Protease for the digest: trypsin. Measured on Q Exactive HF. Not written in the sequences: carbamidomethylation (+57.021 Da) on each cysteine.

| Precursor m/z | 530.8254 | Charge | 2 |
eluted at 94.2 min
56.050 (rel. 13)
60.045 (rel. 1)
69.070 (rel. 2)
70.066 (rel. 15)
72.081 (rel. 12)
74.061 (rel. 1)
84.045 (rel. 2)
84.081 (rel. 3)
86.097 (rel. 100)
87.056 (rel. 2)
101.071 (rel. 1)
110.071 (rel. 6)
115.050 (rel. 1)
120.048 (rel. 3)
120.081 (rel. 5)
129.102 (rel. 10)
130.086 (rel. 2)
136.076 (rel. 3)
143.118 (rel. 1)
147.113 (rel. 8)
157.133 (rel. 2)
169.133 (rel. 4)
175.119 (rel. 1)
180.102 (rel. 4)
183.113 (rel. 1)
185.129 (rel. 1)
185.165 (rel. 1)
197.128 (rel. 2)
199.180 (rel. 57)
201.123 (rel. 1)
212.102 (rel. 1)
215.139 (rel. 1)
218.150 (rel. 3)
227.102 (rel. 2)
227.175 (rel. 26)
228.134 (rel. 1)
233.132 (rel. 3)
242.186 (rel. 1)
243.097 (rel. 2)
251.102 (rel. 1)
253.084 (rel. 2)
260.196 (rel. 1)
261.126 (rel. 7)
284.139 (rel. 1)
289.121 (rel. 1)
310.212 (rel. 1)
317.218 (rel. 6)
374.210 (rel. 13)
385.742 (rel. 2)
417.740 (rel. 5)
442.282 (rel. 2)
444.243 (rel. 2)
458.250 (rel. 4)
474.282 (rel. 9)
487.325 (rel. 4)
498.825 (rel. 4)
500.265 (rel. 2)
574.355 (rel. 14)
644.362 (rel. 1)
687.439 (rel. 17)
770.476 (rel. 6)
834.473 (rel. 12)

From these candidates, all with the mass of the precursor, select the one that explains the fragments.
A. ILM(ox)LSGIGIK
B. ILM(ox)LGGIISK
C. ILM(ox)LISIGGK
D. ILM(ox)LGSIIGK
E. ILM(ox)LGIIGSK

A fits best. Per candidate, the matched b and y ions number 11 for A, 8 for B, 8 for C, 9 for D and 9 for E.

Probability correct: 99%
Annotation:
immonium S	60.05
immonium K-NH3	84.08
immonium L/I	86.10
y1-H2O	129.10
y1-NH3	130.09
y1	147.11
int(LS-H2O)	183.11
a2	199.18
int(LS)	201.12
b2	227.18
int(GIG)	228.13
int(LM(ox)-CO)	233.13
y2-H2O	242.19
y2	260.20
int(LM(ox))	261.13
b3-CH4SO	310.21
y3	317.22
b3	374.21
y8-CH4SO(2+)	385.74
y8(2+)	417.74
y9-CH4SO(2+)	442.28
y9(2+)	474.28
y5	487.33
p-CH4SO(2+)	498.83
y6	574.36
y7	687.44
y8-CH4SO	770.48
y8	834.47